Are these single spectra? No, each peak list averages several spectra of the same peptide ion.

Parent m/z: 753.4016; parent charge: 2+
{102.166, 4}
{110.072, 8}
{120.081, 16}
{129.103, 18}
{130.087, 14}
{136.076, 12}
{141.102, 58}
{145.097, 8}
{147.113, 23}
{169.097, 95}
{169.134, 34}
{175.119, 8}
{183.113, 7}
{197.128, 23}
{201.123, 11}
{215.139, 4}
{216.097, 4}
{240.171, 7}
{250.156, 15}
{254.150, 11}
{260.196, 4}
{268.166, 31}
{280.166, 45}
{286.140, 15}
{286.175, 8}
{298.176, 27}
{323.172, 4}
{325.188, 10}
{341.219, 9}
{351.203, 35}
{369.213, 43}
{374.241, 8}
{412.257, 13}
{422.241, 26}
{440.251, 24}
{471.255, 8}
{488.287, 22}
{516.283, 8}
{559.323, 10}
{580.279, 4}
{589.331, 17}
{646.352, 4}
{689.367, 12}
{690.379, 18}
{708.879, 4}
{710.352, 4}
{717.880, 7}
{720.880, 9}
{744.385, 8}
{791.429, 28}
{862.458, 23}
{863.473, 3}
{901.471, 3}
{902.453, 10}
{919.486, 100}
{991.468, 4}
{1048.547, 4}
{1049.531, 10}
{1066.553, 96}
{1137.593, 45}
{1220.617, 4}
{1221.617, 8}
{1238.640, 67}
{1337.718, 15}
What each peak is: 919.486 [y9], 1066.553 [y10], 169.097 [b2], 1238.640 [y12], 141.102 [a2], 1137.593 [y11], 280.166 [internal PVT-18], 369.213 [b4], 351.203 [b4-18], 169.134 [internal PV-28], 268.166 [b3], 791.429 [y7], 298.176 [internal PVT], 422.241 [b5-18], 440.251 [b5], 197.128 [internal PV], 862.458 [y8], 147.113 [y1], 488.287 [y4], 129.103 [y1-18], 690.379 [y6], 589.331 [y5], 120.081 [Imm-F], 250.156 [b3-18], 1337.718 [y13], 130.087 [y1-17], 412.257 [a5], 201.123 [internal VT], 902.453 [y9-17], 1049.531 [y10-17], 341.219 [a4], 1221.617 [y12-17], 374.241 [y3], 516.283 [internal PVTAF], 471.255 [y4-17], 240.171 [a3], 183.113 [internal VT-18], 717.880 [y14^2], 260.196 [y2], 708.879 [y14-18^2], 1048.547 [y10-18], 216.097 [internal TN], 901.471 [y9-18], 863.473 [y8+i]
Peptide call: APVTAFGATTTNNIK - very strong, 99%
Modifications: none | Monoisotopic mass: 1504.7886 Da | Matched intensity: 88% | Cleavages seen: 14 of 14 | Species: Escherichia coli | Residues the ladder does not order: none

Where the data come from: The material is from Escherichia coli. Peptides were fragmented with HCD.